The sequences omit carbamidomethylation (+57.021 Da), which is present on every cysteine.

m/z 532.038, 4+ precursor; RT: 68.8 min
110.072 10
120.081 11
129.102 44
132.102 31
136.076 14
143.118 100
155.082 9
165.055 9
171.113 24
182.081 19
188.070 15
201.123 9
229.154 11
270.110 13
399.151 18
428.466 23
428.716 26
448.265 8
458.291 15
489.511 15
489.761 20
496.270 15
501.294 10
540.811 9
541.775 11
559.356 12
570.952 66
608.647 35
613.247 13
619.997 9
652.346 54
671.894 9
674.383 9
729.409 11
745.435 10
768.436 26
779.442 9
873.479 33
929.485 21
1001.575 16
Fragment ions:
m/z 132.102: y1
m/z 143.118: a2
m/z 155.082: int PG
m/z 171.113: b2
m/z 270.110: int PGD
m/z 399.151: int PGDE
m/z 448.265: y13+++
m/z 489.511: y19++++
m/z 489.761: y19++++ M+1
m/z 501.294: y10++
m/z 613.247: int PGDEVD
m/z 619.997: y18+++
m/z 652.346: y19+++
m/z 671.894: y13++
m/z 674.383: y6
m/z 729.409: y14++
m/z 873.479: y9
m/z 929.485: y18++
m/z 1001.575: y10
Peptide: GLPGDEVDNKVKGAAGRTDLL 0.90
Protein: DNA-dependent protein kinase catalytic subunit (PRKDC, P78527)
Taxon: Homo sapiens
Observed mass: 2124.123 Da

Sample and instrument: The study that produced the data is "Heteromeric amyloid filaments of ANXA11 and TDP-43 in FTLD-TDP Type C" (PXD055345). Species of origin: Homo sapiens. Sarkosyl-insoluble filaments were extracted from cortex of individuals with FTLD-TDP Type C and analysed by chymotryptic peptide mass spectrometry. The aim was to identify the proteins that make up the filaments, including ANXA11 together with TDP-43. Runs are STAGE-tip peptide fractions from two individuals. Conditions of this sample: material: prefrontal cortex, sarkosyl-insoluble filament extract; clinical group: FTLD-TDP type C; extract: sarkosyl-insoluble, chymotrypsin digest; fraction: 3. The digest was prepared with chymotrypsin. Fragment spectra were generated by HCD and measured on Q Exactive Plus.